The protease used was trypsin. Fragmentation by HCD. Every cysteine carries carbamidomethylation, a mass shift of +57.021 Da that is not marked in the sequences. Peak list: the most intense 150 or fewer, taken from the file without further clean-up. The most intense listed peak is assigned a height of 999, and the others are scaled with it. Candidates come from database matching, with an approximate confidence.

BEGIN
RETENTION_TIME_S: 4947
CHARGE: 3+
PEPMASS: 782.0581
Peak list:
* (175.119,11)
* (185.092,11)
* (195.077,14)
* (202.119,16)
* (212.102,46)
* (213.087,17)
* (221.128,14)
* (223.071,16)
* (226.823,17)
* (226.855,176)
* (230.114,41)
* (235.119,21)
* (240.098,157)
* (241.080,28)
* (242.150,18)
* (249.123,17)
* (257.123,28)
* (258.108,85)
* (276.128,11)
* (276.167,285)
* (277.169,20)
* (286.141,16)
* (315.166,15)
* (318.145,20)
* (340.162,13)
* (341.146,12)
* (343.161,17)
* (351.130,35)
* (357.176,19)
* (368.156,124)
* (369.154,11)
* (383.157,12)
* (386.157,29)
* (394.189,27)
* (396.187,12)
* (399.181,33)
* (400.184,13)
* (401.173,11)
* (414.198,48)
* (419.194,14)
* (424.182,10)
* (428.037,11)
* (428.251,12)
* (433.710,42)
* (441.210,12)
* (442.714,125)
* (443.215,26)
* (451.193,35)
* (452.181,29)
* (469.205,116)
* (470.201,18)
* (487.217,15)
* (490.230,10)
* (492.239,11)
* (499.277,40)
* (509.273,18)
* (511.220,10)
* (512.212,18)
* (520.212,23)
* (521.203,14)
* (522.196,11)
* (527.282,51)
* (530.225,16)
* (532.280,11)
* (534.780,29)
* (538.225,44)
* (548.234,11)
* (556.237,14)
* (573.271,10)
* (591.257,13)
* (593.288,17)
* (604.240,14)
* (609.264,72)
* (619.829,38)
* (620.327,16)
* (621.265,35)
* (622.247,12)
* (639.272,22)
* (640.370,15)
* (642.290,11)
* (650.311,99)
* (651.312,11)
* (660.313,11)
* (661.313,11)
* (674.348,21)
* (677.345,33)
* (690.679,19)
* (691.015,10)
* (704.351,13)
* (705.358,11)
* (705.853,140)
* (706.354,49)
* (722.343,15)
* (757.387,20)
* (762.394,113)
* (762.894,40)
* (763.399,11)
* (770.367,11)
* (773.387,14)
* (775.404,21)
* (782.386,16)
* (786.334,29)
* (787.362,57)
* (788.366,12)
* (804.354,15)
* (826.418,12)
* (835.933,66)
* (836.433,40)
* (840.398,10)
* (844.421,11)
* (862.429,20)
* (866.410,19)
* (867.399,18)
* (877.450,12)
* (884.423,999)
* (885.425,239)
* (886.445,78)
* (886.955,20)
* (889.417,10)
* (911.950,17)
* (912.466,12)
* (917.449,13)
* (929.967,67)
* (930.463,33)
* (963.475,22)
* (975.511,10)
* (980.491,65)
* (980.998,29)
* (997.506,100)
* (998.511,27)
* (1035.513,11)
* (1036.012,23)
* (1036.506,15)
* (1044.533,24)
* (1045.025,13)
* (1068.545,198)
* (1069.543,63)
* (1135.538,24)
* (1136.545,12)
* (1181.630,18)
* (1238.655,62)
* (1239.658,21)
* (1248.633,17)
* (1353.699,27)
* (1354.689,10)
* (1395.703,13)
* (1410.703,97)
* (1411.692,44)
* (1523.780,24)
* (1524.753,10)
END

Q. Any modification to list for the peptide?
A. None.

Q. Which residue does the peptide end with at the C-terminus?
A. R, arginine.

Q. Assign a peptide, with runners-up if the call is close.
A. EQQTSTFLGNGIAIPHGTTDTR
Certainty: 0.99

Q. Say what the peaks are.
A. y1 175.119 | internal-TF-CO 221.128 | a2 230.114 | internal-PH 235.119 | b2-H2O 240.098 | b2-NH3 241.080 | internal-GIA 242.150 | internal-TF 249.123 | internal-QQ 257.123 | b2 258.108 | y2 276.167 | y2 iso1 277.169 | b3-H2O 368.156 | y7^2 394.189 | y8-H2O^2 433.710 | y8^2 442.714 | y8^2 iso1 443.215 | b4-H2O 469.205 | b4 487.217 | y4 492.239 | y10^2 534.780 | b5-H2O 556.237 | y5 593.288 | internal-PHGTTD 609.264 | y12^2 619.829 | y12^2 iso1 620.327 | y6 650.311 | y6 iso1 651.312 | b7-H2O 804.354 | y8-H2O 866.410 | y8-NH3 867.399 | y17-NH3^2 877.450 | y8 884.423 | y8 iso1 885.425 | y9 997.506 | y9 iso1 998.511 | y20-NH3^2 1035.513 | y20-NH3^2 iso1 1036.012 | y20-NH3^2 iso2 1036.506 | y10 1068.545 | y10 iso1 1069.543 | y11 1181.630 | y12 1238.655 | y12 iso1 1239.658

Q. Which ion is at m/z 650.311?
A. The peak at m/z 650.311 belongs to y6, i.e. the last 6 residues (GTTDTR), charge 1+.

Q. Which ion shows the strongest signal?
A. For m/z 884.423, the assignment is y8: the last 8 residues (PHGTTDTR), charge 1+.